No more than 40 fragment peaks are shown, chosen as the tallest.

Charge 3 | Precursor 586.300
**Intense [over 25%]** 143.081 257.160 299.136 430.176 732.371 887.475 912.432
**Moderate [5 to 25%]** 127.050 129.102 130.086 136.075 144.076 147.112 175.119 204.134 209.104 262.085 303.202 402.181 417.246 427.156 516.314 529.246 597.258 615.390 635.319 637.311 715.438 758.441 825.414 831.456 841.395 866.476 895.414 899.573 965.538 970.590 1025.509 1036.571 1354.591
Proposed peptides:
#1 TGGNHGIGFAIPSNM(+57.02)VK | unlikely, 30%
Fragment assignments: 732.37 (y6) | 912.43 (b10) | 299.14 (int(PSN)) | 841.40 (b9) | 635.32 (y5) | 129.10 (y1-H2O) | 637.31 (b7) | 147.11 (y1) | 130.09 (y1-NH3) | 402.18 (int(NM(+57.02)V)) | 895.41 (b10-NH3) | 1025.51 (b11)

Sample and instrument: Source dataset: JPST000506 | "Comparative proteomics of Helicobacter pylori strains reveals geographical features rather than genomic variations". Sample details: organism: Helicobacter pylori. Digested with trypsin.